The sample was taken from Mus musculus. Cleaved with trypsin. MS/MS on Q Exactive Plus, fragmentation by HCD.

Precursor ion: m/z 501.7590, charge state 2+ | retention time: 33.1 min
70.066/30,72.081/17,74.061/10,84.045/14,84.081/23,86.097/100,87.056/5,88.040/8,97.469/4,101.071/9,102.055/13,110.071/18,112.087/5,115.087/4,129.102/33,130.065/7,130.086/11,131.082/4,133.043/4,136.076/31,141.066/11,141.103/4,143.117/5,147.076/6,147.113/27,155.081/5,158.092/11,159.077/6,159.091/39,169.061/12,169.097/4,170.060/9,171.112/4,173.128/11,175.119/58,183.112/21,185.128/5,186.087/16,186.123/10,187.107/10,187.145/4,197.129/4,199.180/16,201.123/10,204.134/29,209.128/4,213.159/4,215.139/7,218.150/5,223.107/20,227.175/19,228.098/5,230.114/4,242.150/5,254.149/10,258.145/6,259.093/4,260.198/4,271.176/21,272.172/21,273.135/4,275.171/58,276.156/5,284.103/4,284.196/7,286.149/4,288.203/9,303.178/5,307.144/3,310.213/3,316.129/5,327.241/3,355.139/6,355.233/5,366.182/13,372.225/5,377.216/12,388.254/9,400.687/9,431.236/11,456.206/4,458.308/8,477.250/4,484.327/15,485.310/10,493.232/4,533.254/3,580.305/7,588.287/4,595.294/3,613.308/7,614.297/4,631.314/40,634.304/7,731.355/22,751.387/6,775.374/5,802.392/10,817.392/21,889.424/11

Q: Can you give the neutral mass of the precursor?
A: The expression (m/z − 1.00728) × 2 evaluates to 1001.503 Da.

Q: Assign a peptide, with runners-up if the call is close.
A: ISAPTQEEK
Match confidence: 0.99

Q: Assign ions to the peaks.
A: 70.066 [imm P] | 74.061 [imm T] | 84.045 [imm E-H2O] | 84.081 [imm K-NH3] | 86.097 [imm L/I] | 101.071 [imm Q] | 102.055 [imm E] | 129.102 [y1-H2O] | 130.086 [y1-NH3] | 147.113 [y1] | 173.128 [a2] | 183.112 [b2-H2O] | 201.123 [b2] | 254.149 [b3-H2O] | 258.145 [y2-H2O] | 276.156 [y2] | 366.182 [y6++] | 456.206 [PTQE internal] | 533.254 [y4] | 580.305 [b6-H2O] | 634.304 [y5] | 731.355 [y6] | 802.392 [y7] | 889.424 [y8]

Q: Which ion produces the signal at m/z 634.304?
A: That's y5 at m/z 634.304, in other words the last 5 residues (TQEEK), charge 1+.

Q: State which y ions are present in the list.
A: y1, y2, y4, y5, y6, y7 and y8.

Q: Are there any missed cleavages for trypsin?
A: No.

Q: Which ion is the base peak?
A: The ion at m/z 86.097 is imm L/I, corresponding to the immonium ion of leucine or isoleucine.